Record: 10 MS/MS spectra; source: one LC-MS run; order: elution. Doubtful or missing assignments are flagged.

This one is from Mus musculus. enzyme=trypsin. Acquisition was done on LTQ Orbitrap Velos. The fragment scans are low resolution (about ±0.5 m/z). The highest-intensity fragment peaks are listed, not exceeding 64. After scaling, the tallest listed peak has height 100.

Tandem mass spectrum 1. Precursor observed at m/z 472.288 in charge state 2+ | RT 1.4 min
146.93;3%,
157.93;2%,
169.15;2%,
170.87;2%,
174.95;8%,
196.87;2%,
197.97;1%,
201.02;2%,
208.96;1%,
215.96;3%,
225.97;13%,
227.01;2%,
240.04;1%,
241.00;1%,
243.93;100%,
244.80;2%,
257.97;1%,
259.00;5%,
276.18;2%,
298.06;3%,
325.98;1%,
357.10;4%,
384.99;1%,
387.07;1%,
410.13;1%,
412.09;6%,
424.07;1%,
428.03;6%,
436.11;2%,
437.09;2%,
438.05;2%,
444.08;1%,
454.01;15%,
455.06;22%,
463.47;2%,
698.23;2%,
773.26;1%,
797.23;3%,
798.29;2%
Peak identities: 146.93 = y1+ +K; 357.10 = b3+ +RSI; 797.23 = b7+; 215.96 = a2+; 225.97 = b2-H2O+ or y2-H2O+; 243.93 = b2+ or y2+
Peptide matches:
1) RSITKNPK (0.20)
2) RSLTKNPK (0.20)
3) SLNLRNVK (0.05)

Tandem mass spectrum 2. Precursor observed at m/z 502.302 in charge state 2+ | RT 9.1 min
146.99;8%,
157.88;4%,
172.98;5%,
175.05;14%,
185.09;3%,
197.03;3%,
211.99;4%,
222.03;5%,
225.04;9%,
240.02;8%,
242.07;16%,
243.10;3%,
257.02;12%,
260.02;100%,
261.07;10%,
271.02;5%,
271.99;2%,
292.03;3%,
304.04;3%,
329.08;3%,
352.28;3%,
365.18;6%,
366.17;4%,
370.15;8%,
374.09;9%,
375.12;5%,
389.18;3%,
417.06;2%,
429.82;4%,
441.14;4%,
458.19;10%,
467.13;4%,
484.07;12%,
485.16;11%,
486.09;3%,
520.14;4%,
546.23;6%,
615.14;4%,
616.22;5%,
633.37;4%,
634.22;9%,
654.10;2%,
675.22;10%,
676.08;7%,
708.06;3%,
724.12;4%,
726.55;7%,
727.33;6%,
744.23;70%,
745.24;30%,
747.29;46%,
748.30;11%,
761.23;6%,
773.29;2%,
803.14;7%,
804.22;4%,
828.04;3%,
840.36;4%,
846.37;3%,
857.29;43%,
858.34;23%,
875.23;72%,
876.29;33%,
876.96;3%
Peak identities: 146.99 = y1+ +K; 260.02 = y2+ +L; 389.18 = y3+ +E; 520.14 = y4+ +M; 634.22 = y5+ +N; 747.29 = y6+ +I; 374.09 = y6++; 875.23 = y7+ +K; 257.02 = b2+ +KK; 370.15 = b3+ +I; 484.07 = b4+ +N; 615.14 = b5+ +M; 744.23 = b6+ +E; 857.29 = b7+ +L; 242.07 = y2-H2O+; 616.22 = y5-H2O+; 240.02 = b2-NH3+; 467.13 = b4-NH3+; 840.36 = b7-NH3+; 745.24 = b6+ M+1; 748.30 = y6+ M+1; 876.29 = y7+ M+1
Peptide matches:
1) KKINMELK (0.95)
Mods: none
Stretches of unproven order: none

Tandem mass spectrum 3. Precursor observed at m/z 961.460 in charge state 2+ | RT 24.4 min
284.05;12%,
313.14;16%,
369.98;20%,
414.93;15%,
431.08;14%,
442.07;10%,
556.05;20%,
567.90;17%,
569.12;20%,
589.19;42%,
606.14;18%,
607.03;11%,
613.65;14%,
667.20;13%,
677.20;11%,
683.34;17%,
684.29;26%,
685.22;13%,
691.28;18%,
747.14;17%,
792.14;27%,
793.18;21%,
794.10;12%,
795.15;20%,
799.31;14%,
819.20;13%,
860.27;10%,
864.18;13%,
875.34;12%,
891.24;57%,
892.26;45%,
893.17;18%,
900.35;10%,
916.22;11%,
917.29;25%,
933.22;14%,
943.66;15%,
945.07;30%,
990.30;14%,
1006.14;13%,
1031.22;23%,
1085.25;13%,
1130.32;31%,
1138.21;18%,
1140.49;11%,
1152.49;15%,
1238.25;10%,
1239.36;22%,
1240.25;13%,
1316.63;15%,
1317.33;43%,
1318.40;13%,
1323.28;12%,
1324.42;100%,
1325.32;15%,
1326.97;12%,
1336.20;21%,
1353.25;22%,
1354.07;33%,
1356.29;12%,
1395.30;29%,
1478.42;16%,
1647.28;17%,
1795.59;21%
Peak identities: 606.14 = y5+; 792.14 = y6+ +W; 891.24 = y7+ +V; 1006.14 = y8+ +D; 1238.25 = y10+ +TM; 1353.25 = y11+ +D; 677.20 = y11++; 569.12 = b5+; 684.29 = b6+ +D; 916.22 = b8+ +TM; 1031.22 = b9+ +D; 1130.32 = b10+ +V; 1316.63 = b11+ +W; 589.19 = y5-NH3+; 667.20 = b6-NH3+; 284.05 = a3+; 685.22 = b6+ M+1
Peptide matches:
1) VVLEKDTMDVWC[+57.0215]NGQK (0.90)
Mods: carbamidomethylation on C12
Protein match: Fas apoptotic inhibitory molecule 1 (Faim, Q9WUD8)
Species: Mus musculus
Stretches of unproven order: V1-K5, T7-M8, C12-K16

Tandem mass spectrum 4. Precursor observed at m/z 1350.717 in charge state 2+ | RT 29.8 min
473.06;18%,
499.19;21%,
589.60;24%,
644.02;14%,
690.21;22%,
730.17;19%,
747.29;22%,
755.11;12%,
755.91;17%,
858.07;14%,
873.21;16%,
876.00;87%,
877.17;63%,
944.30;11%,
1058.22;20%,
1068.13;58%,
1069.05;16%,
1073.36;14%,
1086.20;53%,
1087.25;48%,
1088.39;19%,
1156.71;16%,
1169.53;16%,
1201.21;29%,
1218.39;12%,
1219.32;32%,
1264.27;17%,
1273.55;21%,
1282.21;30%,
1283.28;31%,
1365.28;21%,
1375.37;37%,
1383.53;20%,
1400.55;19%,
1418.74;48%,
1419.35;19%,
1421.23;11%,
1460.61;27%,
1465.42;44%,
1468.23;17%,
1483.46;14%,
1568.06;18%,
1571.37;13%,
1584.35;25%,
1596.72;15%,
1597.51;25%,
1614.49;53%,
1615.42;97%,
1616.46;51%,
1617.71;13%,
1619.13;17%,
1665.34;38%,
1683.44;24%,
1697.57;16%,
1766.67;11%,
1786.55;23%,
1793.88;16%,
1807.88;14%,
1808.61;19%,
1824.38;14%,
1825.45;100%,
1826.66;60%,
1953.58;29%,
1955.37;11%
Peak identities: 473.06 = y4+; 1218.39 = y11+; 1418.74 = y13+ +TV; 1614.49 = y15+ +PV; 690.21 = b5+; 876.00 = b7+ +GE; 1086.20 = b9+ +PI; 1282.21 = b11+ +PV; 1383.53 = b12+ +T; 1400.55 = y13-H2O+; 1597.51 = y15-NH3+; 858.07 = b7-H2O+; 1068.13 = b9-H2O+; 1264.27 = b11-H2O+; 1365.28 = b12-H2O+; 1058.22 = a9+; 877.17 = b7+ M+1; 1069.05 = b9-H2O+ M+1
Peptide matches:
1) EIYFHGEPIPVTVTVTNNTDKVVK (0.90)
Mods: none
Protein match: S-arrestin (Sag, P20443)
Species: Mus musculus
Stretches of unproven order: E1-H5, G6-E7, P8-I9, P10-V11, T14-D20, K21-K24

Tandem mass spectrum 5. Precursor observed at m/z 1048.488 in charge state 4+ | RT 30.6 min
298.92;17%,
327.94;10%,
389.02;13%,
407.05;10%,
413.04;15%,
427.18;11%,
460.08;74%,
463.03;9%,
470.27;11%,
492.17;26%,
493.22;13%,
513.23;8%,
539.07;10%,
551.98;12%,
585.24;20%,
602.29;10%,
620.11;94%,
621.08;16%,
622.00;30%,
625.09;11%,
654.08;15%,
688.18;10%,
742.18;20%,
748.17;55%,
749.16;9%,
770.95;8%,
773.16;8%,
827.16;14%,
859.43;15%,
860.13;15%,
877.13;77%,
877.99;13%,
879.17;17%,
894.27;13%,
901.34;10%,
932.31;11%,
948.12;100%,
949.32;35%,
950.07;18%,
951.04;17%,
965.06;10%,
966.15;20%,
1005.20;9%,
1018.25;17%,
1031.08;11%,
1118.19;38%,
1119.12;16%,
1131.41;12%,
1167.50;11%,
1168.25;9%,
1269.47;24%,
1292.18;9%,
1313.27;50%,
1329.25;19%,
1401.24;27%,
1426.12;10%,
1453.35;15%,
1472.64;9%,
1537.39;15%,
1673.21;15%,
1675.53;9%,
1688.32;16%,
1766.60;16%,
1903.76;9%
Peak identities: 460.08 = y4+; 620.11 = y5+ +C[+57.0215]; 748.17 = y6+ +Q; 877.13 = y7+ +E; 948.12 = y8+ +A; 1118.19 = y10+ +GL; 1313.27 = y24++; 966.15 = y26+++ +DR; 298.92 = b3+ +QAV; 622.00 = b6+ +PLI; 894.27 = b9+ +GSQ; 1453.35 = b27++; 1537.39 = b29++ +PA; 860.13 = y7-NH3+; 621.08 = y5+ M+1; 749.16 = y6+ M+1; 877.99 = y7+ M+1; 1119.12 = y10+ M+1
Peptide matches:
1) QAVPLIGSQANSEDRHLVDQMPDSSDNPAGLAEQC[+57.0215]PGMR (0.90)
Mods: carbamidomethylation on C35
Protein match: Cyclin-dependent kinase inhibitor 1B (Cdkn1b, P46414)
Species: Mus musculus
Stretches of unproven order: Q1-V3, P4-I6, G7-Q9, A10-E13, D14-R15, H16-N27, P28-A29, G30-L31, P36-R39

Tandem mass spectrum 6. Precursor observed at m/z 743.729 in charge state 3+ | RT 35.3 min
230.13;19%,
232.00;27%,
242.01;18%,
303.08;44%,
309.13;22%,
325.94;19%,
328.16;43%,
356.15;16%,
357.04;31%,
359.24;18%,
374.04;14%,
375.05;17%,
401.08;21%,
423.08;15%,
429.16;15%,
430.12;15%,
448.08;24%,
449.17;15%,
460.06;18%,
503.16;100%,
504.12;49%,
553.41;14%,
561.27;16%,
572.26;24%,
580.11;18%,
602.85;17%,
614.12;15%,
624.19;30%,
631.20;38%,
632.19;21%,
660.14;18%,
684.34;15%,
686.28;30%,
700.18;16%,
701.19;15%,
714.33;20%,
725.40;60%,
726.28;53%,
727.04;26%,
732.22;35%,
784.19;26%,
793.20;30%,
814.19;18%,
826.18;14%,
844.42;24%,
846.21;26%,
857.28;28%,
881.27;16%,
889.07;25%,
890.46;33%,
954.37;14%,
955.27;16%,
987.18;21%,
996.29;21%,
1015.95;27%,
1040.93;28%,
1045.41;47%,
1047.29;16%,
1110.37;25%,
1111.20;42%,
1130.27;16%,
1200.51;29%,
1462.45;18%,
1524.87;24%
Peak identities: 232.00 = y2+ +GR; 303.08 = y3+ +A; 503.16 = y5+ +AE; 631.20 = y6+ +K; 732.22 = y7+ +T; 1045.41 = y10+ +EAL; 328.16 = b3+ +DVL; 686.28 = b6+ +QTE; 814.19 = b7+ +K; 714.33 = y7-H2O+; 890.46 = b17-H2O++; 632.19 = y6+ M+1
Peptide matches:
1) DVLQTEKAEVAEALTKAEAGR (0.99)
Mods: none
Protein match: Rootletin (Crocc, Q8CJ40)
Species: Mus musculus
Stretches of unproven order: D1-L3, Q4-E6, A8-A11, E12-L14, A17-E18, G20-R21

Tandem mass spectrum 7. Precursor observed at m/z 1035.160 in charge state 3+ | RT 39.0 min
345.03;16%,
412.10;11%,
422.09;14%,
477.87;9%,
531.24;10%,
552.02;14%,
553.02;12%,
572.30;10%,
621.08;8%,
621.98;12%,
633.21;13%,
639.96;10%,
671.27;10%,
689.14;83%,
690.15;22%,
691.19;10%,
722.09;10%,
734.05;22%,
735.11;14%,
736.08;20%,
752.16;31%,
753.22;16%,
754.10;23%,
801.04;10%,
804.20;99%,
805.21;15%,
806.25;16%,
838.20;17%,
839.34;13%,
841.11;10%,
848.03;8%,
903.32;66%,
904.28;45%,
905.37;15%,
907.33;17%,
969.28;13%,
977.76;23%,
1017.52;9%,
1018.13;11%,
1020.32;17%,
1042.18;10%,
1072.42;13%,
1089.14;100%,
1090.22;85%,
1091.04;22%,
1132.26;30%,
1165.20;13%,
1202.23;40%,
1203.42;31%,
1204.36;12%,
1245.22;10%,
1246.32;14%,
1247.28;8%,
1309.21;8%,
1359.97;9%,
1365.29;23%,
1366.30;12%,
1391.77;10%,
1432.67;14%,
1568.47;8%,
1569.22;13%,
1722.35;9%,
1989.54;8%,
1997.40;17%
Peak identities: 345.03 = y3+ +GLR; 531.24 = y5+ +GE; 689.14 = y7+ +GT; 804.20 = y8+ +D; 903.32 = y9+ +V; 1089.14 = y10+ +W; 1202.23 = y11+ +I; 1365.29 = y12+ +Y; 848.03 = y15++ +QAM; 1309.21 = b11+; 1017.52 = y18-H2O++; 552.02 = b4-H2O+; 639.96 = b5-NH3+; 752.16 = b6-H2O+; 690.15 = y7+ M+1; 753.22 = b6-H2O+ M+1; 805.21 = y8+ M+1; 904.28 = y9+ M+1; 1090.22 = y10+ M+1; 1203.42 = y11+ M+1; 1366.30 = y12+ M+1
Peptide matches:
1) QM[+15.9949]YMSLPQGEKVQAMYIWVDGTGEGLR (0.70)
2) QMYM[+15.9949]SLPQGEKVQAMYIWVDGTGEGLR (0.20)
Protein match: Glutamine synthetase (Glul, P15105)
Species: Mus musculus

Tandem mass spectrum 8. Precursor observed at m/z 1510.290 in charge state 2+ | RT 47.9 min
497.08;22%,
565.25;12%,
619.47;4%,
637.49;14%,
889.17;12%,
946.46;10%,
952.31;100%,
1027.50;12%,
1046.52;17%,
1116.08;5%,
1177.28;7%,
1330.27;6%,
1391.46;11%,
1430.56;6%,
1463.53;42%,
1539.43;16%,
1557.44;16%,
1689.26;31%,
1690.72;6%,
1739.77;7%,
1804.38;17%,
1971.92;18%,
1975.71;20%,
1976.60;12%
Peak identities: 889.17 = y8+; 1116.08 = y11+ +AGV; 1330.27 = y13+ +LT; 1557.44 = y15+ +QV; 952.31 = b9+; 1177.28 = b11+ +PQ; 1391.46 = b13+ +TL; 1539.43 = y15-H2O+
Peptide matches:
1) SHEILGISDPQTLAQVLTAGVQSSLSDPR (0.90)
Mods: none
Protein match: Retinol-binding protein 3 (Rbp3, P49194)
Species: Mus musculus
Stretches of unproven order: S1-D9, P10-Q11, T12-L13, Q15-V16, L17-T18, A19-V21, Q22-R29

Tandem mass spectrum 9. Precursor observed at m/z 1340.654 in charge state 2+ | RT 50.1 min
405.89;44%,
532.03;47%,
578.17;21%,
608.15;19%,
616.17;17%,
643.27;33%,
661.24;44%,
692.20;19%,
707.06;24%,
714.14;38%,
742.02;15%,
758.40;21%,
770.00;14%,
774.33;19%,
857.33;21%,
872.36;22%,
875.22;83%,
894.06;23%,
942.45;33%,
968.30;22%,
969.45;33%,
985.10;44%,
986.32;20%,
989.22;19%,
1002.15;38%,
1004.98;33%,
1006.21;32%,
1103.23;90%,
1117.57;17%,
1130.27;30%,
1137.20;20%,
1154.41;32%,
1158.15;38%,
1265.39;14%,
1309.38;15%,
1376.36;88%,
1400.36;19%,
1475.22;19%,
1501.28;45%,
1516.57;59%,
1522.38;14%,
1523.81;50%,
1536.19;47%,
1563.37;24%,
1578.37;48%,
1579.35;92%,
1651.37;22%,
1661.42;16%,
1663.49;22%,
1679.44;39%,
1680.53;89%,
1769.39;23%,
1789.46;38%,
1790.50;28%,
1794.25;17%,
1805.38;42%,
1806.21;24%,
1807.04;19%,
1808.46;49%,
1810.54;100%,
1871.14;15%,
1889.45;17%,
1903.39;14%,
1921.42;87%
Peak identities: 532.03 = y4+; 661.24 = y5+ +E; 774.33 = y6+ +I; 875.22 = y7+ +T; 1117.57 = y9+ +LE; 1578.37 = y13+; 1679.44 = y14+ +T; 1808.46 = y15+ +E; 872.36 = b7+; 1563.37 = b13+; 1805.38 = b15+ +LE; 1661.42 = y14-H2O+; 1889.45 = b16-NH3+; 1806.21 = b15+ M+1
Peptide matches:
1) YGFVYELETGEQFLETIEKEQK (0.90)
Mods: none
Protein match: Phosducin (Pdc, Q9QW08)
Species: Mus musculus
Stretches of unproven order: Y1-L7, G10-F13, L14-E15, K19-K22

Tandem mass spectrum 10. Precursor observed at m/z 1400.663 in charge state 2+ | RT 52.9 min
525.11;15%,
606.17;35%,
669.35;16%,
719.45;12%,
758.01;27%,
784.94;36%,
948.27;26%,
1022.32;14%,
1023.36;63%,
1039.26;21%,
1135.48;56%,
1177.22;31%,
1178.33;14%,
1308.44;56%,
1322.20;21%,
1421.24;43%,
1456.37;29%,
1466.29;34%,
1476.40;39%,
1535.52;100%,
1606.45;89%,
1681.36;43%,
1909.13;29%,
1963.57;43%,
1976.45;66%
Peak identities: 606.17 = y5+; 719.45 = y6+ +I; 1177.22 = y11+; 1308.44 = y12+ +M; 1421.24 = y13+ +L; 1535.52 = y14+ +N; 1039.26 = b8+; 1022.32 = b8-NH3+; 1178.33 = y11+ M+1
Peptide matches:
1) ILLDNYC[+57.0215]FPENLMGMQAAIEQAMK (0.90)
Mods: carbamidomethylation on C7
Protein match: Retinol-binding protein 3 (Rbp3, P49194)
Species: Mus musculus
Stretches of unproven order: I1-F8, P9-E10, G14-A18, E20-K24